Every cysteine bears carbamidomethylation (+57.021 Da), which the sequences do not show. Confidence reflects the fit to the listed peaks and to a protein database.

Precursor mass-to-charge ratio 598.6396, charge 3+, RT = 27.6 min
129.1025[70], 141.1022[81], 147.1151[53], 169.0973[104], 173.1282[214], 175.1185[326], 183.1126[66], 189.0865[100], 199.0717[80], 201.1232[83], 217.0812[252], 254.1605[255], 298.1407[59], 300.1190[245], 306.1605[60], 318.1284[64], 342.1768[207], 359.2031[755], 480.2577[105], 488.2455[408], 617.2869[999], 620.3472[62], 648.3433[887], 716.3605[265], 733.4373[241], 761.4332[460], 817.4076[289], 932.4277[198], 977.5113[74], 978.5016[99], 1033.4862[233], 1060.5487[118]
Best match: PRPEPAITDTVEEPSR
Probability correct: 99%
Modified residues: none
Theoretical neutral mass: 1792.8955 Da
Precursor error: +0.8 ppm
Cleavages seen: 11 of 15
Neutral mass: 1792.897 Da
Stretches of unproven order: P1-R2, P3-E4, P5-A6, P14-S15
Fragment ions: 175.1185 -> y1, 359.2031 -> y3, 488.2455 -> y4, 617.2869 -> y5, 716.3605 -> y6, 817.4076 -> y7, 932.4277 -> y8, 1033.4862 -> y9, 254.1605 -> b2, 480.2577 -> b4, 648.3433 -> b6, 761.4332 -> b7, 977.5113 -> b9, 342.1768 -> y3-17, 1060.5487 -> b10-18, 620.3472 -> a6, 733.4373 -> a7, 141.1022 -> internal-PA-28, 169.0973 -> internal-PA, 173.1282 -> internal-TV-28, 183.1126 -> internal-TV-18, 189.0865 -> internal-TD-28, 199.0717 -> internal-TD-18, 201.1232 -> internal-TV, 217.0812 -> internal-TD, 298.1407 -> internal-EPA, 300.1190 -> internal-TDT-18, 318.1284 -> internal-TDT

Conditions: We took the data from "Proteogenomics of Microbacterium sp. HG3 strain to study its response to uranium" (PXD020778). In terms of species, the sample is from Microbacterium sp. Sample details: strain: HG3. Proteins were proteolysed with trypsin. Data acquired on Q Exactive HF.